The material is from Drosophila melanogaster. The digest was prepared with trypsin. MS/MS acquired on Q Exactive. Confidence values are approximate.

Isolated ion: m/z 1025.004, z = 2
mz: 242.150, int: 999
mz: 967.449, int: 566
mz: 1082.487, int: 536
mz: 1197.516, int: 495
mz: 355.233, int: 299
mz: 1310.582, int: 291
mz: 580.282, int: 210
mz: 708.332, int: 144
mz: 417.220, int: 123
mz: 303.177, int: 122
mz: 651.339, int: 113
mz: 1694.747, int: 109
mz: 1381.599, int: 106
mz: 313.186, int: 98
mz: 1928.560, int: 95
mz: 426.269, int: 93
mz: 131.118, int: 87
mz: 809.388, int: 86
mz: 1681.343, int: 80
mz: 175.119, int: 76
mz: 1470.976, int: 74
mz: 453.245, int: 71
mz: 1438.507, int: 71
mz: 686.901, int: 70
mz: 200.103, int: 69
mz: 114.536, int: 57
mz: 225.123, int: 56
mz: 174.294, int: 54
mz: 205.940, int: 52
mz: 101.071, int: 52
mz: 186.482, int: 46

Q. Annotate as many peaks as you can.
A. 175.119 (y1) | 303.177 (y2) | 417.220 (y3) | 580.282 (y4) | 708.332 (y5) | 809.388 (y6) | 967.449 (y8) | 1082.487 (y9) | 1197.516 (y10) | 1310.582 (y11) | 1694.747 (y15) | 242.150 (b2) | 355.233 (b3) | 426.269 (b4) | 225.123 (b2-NH3) | 651.339 (b6-NH3) | 200.103 (internal-AQ) | 313.186 (internal-QIA) | 101.071 (Imm-Q)

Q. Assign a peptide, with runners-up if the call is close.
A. LQIAQNALDN[Deamidated]GTTQYNQR, 99%

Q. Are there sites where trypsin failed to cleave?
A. Zero missed sites.

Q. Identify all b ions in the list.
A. b2, b3 and b4.